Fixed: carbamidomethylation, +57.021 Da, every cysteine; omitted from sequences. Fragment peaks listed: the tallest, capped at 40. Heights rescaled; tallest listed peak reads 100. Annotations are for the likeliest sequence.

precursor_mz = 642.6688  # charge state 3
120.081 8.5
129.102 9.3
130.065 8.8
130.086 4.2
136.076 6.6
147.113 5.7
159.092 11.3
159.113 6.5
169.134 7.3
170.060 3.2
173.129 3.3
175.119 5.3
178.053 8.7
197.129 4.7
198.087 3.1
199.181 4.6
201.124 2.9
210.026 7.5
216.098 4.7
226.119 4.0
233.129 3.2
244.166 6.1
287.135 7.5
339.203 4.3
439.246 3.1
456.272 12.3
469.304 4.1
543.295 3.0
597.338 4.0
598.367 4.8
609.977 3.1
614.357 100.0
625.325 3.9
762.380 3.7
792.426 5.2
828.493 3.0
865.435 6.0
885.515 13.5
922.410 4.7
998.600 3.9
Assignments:
129.10: y_1-H2O
130.09: y_1-NH3
147.11: y_1
159.09: imm W
169.13: a_2
197.13: b_2
762.38: y_6
865.44: y_15(2+)
922.41: y_7
Suggested sequence: VPPGALIQDICGDWEKK
ID confidence: highly likely
Modified residues: only the fixed ones
Calculated monoisotopic mass: 1924.9717 Da
Precursor error: +6.7 ppm
Cleavages seen: 4 of 16
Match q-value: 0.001
Taxon: Homo sapiens
Order not shown by the fragments: V1-P2, P3-I10, G12-K16

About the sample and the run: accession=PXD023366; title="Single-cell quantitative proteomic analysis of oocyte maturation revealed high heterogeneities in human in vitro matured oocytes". Sample source (organism): Homo sapiens. Recorded for this sample: material: oocyte (single cell); time: germinal vesicle stage; treatment: none (immature). For digestion, trypsin was used. Recorded with HCD fragmentation (instrument: Q Exactive HF).